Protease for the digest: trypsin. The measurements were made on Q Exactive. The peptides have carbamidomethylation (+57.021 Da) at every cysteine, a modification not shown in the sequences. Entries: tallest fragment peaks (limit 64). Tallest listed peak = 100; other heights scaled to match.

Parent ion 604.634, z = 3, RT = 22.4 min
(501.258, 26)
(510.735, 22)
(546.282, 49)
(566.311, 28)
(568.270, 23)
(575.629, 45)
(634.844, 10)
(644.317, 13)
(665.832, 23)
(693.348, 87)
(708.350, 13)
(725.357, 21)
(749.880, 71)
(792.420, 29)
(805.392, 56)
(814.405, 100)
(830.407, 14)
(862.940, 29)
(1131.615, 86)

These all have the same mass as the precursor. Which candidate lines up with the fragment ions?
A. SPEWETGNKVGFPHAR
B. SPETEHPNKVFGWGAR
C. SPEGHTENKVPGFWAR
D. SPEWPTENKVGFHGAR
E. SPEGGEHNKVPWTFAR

Choose B, SPETEHPNKVFGWGAR. Ion matches (b and y): 3 for A, 10 for B, 3 for C, 4 for D and 3 for E.

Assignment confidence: 99%
Annotated peaks: 546.28 is y5+, 693.35 is y6+ +F, 792.42 is y7+ +V, 1131.62 is y10+ +PNK, 566.31 is y10++, 634.84 is y11++ +H, 749.88 is y13++ +TE, 814.41 is y14++ +E, 862.94 is y15++ +P, 575.63 is y15+++, 510.74 is b9++, 805.39 is y14-H2O++